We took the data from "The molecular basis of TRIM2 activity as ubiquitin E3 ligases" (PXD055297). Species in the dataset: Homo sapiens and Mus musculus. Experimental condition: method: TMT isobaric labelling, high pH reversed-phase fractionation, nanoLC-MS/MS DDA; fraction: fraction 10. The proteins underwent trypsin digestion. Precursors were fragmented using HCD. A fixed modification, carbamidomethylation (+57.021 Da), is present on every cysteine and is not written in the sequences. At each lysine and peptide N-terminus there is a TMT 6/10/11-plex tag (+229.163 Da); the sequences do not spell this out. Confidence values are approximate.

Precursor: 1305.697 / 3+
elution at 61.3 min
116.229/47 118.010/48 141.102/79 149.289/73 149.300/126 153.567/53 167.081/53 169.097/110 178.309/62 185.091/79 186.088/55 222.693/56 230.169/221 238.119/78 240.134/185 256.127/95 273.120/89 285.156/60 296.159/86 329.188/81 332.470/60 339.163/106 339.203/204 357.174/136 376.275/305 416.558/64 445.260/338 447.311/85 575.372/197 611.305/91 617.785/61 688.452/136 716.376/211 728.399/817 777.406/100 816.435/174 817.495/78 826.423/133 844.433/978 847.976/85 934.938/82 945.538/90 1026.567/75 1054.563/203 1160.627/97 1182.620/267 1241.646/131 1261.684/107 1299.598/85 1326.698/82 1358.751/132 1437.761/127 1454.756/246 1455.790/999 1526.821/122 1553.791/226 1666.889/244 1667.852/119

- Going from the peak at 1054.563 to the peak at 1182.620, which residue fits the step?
  They sit 128.057 apart, and that matches glutamine (Q) (residue mass 128.059).

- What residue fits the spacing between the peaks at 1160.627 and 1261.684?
  The gap equals 101.057 and corresponds to threonine (T), which has a residue mass of 101.048.

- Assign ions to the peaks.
  141.102 PA-CO internal
167.081 PS-H2O internal
169.097 PA internal
185.091 PS internal
186.088 GQ internal
230.169 tag ion
238.119 PSA-H2O internal
240.134 PAA internal
256.127 PSA internal
273.120 QSG internal
285.156 GQV internal
296.159 PTP internal
339.203 QPL internal
357.174 PSAT internal
376.275 y1
445.260 b2
447.311 y2
575.372 y3
688.452 y4
716.376 b5
728.399 y11²⁺
816.435 a6
817.495 y5
826.423 b6-H2O
844.433 b6
847.976 y14²⁺
945.538 y6
1054.563 b8
1160.627 y8
1182.620 b9
1261.684 y9
1326.698 b11
1358.751 y10
1454.756 b12
1455.790 y11
1526.821 y12
1553.791 b13
1666.889 b14

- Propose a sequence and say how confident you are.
  1. SQPSSQPLQSGQVLPSATPTPAAPPTSQQELQAK (very strong)

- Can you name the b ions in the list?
  b2, b5, b6, b8, b9, b11, b12, b13 and b14.